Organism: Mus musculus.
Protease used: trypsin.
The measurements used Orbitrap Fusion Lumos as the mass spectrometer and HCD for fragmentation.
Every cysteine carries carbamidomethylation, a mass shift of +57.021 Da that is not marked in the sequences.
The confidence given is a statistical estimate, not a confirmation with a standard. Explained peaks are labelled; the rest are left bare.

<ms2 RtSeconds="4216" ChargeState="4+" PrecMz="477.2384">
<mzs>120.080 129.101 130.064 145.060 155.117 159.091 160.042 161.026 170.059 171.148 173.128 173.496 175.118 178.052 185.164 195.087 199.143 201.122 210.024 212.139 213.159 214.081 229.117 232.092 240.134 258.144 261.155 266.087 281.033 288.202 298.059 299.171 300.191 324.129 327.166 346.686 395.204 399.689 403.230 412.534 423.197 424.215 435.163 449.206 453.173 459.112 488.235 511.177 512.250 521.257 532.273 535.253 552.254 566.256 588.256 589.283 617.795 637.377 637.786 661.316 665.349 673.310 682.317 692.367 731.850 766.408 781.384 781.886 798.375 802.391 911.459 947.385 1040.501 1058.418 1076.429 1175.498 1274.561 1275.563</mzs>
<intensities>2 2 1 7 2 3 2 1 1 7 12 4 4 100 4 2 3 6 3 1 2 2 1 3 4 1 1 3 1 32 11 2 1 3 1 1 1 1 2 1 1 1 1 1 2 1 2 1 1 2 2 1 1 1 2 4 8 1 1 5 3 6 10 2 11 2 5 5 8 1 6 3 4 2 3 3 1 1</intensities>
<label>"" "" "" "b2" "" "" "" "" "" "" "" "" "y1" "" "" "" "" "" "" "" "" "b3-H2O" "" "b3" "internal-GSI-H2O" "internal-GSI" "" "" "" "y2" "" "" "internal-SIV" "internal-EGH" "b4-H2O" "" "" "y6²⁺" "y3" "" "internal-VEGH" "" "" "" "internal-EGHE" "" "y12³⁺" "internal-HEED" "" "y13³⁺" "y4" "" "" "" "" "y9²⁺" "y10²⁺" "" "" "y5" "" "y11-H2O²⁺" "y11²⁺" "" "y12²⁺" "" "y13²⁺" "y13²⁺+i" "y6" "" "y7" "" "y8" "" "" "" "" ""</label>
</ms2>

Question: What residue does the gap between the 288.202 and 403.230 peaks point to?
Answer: A difference of 115.028 is observed; it matches aspartate (D), residue mass 115.027.

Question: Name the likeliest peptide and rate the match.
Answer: {"SGSIVVEGHELHEEDIR": "99%"}